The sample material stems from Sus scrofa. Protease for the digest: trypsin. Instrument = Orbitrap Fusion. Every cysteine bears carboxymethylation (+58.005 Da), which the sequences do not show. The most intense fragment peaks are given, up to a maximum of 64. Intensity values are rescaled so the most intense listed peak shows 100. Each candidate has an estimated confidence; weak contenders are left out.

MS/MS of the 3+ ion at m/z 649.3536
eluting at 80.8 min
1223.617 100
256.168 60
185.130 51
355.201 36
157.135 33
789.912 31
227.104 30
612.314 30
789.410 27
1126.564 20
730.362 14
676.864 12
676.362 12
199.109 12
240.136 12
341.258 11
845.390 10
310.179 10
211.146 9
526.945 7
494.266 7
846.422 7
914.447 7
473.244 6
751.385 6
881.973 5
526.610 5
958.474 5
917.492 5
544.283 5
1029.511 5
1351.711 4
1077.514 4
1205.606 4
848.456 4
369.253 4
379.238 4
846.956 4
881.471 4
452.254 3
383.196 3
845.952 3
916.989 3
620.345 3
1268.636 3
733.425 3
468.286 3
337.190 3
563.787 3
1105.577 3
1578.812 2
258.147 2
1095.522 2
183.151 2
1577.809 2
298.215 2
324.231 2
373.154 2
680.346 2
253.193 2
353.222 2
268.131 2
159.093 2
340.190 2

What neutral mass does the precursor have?
Applying (m/z − 1.00728) × 3 yields 1945.039 Da.

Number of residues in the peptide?
A total of 17 residues.

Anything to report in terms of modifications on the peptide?
Modifications to report: none.

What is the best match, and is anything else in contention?
LAALPEKPPAIDWAYYK
Certainty: 99%
Lower-ranked matches: n/a

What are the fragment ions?
310.179 [y2], 473.244 [y3], 544.283 [y4], 730.362 [y5], 845.390 [y6], 958.474 [y7], 1029.511 [y8], 1126.564 [y9], 563.787 [y9++], 1223.617 [y10], 612.314 [y10++], 1351.711 [y11], 676.362 [y11++], 1577.809 [y13], 789.410 [y13++], 845.952 [y14++], 881.471 [y15++], 916.989 [y16++], 185.130 [b2], 256.168 [b3], 369.253 [b4], 1205.606 [y10-H2O], 353.222 [b7-H2O++], 157.135 [a2], 341.258 [a4], 183.151 [int(LP-CO)], 199.109 [int(PE-CO)], 211.146 [int(LP)], 227.104 [int(PE)], 240.136 [int(EK-H2O)], 258.147 [int(EK)], 337.190 [int(PEK-H2O)], 340.190 [int(LPE)], 355.201 [int(PEK)], 373.154 [int(DWA)], 379.238 [int(PPAI)], 452.254 [int(PEKP)], 468.286 [int(LPEK)], 494.266 [int(PPAID)], 620.345 [int(PEKPPA)], 680.346 [int(PPAIDW)], 159.093 [immonium W], 676.864 [y11++ isotope], 789.912 [y13++ isotope], 881.973 [y15++ isotope], 917.492 [y16++ isotope], 1578.812 [y13 isotope]

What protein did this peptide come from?
ATP synthase peripheral stalk subunit d, mitochondrial (ATP5PD, A0A8D0MU98), residues 52 to 68 (shared; other genes: 1).

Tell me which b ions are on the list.
b2, b3 and b4.

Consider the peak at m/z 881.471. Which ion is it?
What appears at m/z 881.471 is y15++, namely the last 15 residues (ALPEKPPAIDWAYYK), charge 2+.

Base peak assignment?
Assignment for m/z 1223.617: y10, i.e. the last 10 residues (PPAIDWAYYK), charge 1+.